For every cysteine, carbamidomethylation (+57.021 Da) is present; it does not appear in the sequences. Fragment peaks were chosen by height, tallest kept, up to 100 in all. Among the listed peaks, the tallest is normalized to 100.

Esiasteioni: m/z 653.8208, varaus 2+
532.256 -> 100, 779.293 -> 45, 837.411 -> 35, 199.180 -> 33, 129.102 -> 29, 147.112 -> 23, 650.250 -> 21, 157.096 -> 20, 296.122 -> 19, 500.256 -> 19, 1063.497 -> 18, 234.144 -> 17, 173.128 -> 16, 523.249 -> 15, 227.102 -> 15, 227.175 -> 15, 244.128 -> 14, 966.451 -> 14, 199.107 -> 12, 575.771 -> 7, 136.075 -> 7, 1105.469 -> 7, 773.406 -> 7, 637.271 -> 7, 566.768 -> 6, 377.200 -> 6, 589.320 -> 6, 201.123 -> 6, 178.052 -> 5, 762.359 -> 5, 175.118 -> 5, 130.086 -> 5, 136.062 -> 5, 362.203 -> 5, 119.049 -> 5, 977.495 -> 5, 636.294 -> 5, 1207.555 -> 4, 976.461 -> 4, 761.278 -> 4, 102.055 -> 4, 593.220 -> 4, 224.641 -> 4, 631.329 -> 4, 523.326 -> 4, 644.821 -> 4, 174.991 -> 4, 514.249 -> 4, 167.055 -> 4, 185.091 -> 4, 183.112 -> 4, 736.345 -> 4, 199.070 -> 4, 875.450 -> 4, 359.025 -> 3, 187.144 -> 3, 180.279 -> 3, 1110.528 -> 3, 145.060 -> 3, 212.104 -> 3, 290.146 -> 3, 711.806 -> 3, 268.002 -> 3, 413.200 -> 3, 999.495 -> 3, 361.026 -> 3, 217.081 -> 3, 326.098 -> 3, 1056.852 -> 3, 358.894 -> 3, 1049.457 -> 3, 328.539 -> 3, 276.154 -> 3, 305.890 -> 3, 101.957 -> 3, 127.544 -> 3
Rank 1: VGSPETM[Oxidation]NLQSK - 99%
Modifications: oxidation on M7; Calculated mass: 1305.6235 Da; Source protein: Protein transport protein SEC23 (sec23, Q54T59); Position in protein: 202-213; Measured neutral mass: 1305.627 Da
Peak assignments: Imm-E = 102.055, a2 = 129.102, y1-NH3 = 130.086, int. GS = 145.060, y1 = 147.112, b2 = 157.096, int. SP = 185.091, int. PE-CO = 199.107, int. PE = 227.102, y2 = 234.144, b3 = 244.128, y3 = 362.203, y9-CH4SO²⁺ = 500.256, y9-H2O²⁺ = 523.249, y9²⁺ = 532.256, y10-H2O²⁺ = 566.768, y10²⁺ = 575.771, y7-CH4SO = 773.406, y7 = 837.411, y8 = 966.451, y9 = 1063.497, y11 = 1207.555

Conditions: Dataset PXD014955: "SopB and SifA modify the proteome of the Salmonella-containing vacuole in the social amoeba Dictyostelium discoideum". The study's record names Dictyostelium discoideum and Salmonella enterica subsp. enterica serovar Typhimurium str. 14028S. Recorded for this sample: fraction: gel slice 4. Proteins were cut into peptides with trypsin. How were the spectra acquired? On Q Exactive, using HCD.